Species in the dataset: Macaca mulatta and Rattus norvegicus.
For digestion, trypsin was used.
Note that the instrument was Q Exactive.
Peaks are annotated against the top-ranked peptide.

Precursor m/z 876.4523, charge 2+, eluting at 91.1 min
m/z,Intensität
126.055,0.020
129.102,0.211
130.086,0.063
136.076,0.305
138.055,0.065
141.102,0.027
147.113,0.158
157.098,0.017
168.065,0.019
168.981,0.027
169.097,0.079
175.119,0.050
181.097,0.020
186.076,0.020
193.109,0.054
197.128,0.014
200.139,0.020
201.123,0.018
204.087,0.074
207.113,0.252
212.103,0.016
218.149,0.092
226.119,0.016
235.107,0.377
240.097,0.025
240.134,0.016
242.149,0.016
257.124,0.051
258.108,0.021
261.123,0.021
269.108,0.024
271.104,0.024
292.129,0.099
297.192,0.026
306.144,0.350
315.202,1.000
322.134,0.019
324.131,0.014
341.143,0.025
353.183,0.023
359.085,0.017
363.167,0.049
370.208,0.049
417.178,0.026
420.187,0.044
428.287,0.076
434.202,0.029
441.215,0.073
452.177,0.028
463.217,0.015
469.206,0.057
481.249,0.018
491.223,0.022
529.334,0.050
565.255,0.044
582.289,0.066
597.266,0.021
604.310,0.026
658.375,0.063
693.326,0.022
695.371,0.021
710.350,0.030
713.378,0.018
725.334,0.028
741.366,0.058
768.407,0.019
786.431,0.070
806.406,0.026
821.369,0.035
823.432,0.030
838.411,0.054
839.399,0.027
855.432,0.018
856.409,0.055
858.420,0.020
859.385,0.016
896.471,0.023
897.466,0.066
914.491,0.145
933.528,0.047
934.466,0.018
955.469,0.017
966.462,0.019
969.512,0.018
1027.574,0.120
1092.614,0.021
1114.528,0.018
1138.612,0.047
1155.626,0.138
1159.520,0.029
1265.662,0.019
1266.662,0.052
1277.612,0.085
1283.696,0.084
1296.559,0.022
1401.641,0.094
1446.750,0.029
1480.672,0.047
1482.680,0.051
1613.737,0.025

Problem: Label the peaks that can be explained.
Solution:
147.11: y1
218.15: y2
315.20: y3
428.29: y4
529.33: y5
658.38: y6
786.43: y7
914.49: y8
1027.57: y9
1155.63: y10
1283.70: y11
1446.75: y12
235.11: b2
306.14: b3
469.21: b4
597.27: b5
838.41: b7
966.46: b8
129.10: y1-18
130.09: y1-17
200.14: y2-18
201.12: y2-17
297.19: y3-18
896.47: y8-18
897.47: y8-17
1138.61: y10-17
1266.66: y11-17
207.11: a2
441.22: a4
141.10: internal PA-28
169.10: internal PA
240.10: internal QE-18
242.15: internal QL
257.12: internal QQ
258.11: internal QE
292.13: internal YQ
363.17: internal AYQ
370.21: internal QQL
420.19: internal YQQ
434.20: internal AAYQ
491.22: internal AYQQ
136.08: imm. Y

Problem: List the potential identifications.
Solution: YAAYQQLQQETIPAK
Confidence: confident

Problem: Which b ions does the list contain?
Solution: b2, b3, b4, b5, b7 and b8.

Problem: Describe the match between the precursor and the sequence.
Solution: Calc. m/z 876.4518, error +0.6 ppm.